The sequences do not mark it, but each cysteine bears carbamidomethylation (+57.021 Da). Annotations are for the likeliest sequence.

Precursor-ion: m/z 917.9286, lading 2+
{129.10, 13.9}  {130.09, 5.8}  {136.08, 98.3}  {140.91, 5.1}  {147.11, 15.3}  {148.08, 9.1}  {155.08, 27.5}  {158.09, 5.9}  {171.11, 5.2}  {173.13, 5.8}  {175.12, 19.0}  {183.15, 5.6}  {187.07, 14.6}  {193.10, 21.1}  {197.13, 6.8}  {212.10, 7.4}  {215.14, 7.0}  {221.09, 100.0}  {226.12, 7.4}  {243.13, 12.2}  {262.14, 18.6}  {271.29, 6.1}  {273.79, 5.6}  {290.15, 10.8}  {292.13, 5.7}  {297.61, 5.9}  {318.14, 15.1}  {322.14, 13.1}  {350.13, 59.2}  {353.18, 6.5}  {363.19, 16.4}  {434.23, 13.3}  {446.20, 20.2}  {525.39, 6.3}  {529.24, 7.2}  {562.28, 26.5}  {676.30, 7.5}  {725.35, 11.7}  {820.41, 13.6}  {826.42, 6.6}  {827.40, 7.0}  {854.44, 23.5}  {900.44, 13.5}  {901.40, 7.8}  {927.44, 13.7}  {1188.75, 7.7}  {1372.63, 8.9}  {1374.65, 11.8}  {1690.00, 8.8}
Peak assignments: y1 = 147.11, y2 = 262.14, y3 = 363.19, y4 = 434.23, y6 = 562.28, y7 = 725.35, y9 = 927.44, y13 = 1372.63, b2 = 221.09, b3 = 350.13, y1-18 = 129.10, y1-17 = 130.09, a2 = 193.10, a3 = 322.14, internal-PG = 155.08, internal-GE = 187.07, internal-EL-28 = 215.14, internal-EL = 243.13, internal-YQ = 292.13, internal-PGY = 318.14, internal-PGYQ = 446.20, immonium Y = 136.08
Putative peptide: YGELPGYQTTYGAATDK - 0.99
Error: +0.3 ppm
Intensity explained: 70%
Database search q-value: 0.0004
Source protein: Flagellar associated protein (CHLRE_03g199500v5, A0A2K3DZI2)
Location: 217-233
Neutral mass: 1833.843 Da

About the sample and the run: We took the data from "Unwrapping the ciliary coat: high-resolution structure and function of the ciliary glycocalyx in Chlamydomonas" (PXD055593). organism=Chlamydomonas reinhardtii. The enzyme used for digestion was trypsin. The peptide ions were fragmented by HCD; the mass spectrometer was Q Exactive HF.